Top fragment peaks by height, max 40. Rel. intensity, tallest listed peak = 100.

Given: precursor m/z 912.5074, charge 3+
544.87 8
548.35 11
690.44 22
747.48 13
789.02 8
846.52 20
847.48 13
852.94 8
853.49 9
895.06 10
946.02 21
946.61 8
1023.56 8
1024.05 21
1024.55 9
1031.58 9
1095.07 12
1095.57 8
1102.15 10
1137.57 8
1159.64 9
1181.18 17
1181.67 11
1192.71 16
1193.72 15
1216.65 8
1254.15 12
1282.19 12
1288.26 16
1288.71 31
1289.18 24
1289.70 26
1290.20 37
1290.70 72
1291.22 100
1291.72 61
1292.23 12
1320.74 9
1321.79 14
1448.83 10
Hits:
1) [+304.2071]-ASAGVGVGGAGAGAGAGAGTGSVSRPK[+304.2071]	strong
PTMs: a TMTpro tag on the N-terminus and a TMTpro tag on K27 | Precursor error: +1.2 ppm | Share of listed intensity explained: 29% | Protein: Thymidylate kinase (tmk, A0A291QD58) | Protein's organism: Streptomyces formicae | Measured neutral mass: 2734.500 Da
Explained peaks: y2 +PK[+304.2071] = 548.35; y9 = 1192.71; y11 +GA = 1320.74; y13 +GA = 1448.83; y15^2 +GA = 789.02; y17^2 +GA = 852.94; y22^2 = 1024.05; y25^2 +AGV = 1137.57; b5 = 690.44; b6 +G = 747.48; b7 +V = 846.52; b10 +GGA = 1031.58; b11^2 +G = 544.87; b12 +A = 1159.64; b13 +G = 1216.65; b25^2 = 1095.07; b7 M+1 = 847.48; y9 M+1 = 1193.72

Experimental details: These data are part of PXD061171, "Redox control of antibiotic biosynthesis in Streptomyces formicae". Origin (species): Streptomyces formicae. The sample: material: whole-cell biomass; medium: SFM agar; time: 5 days growth. The protease used was trypsin. Mass spectrometer: Orbitrap Eclipse. Fragmentation method: CID. Expect fragment mass errors of up to 0.5 m/z.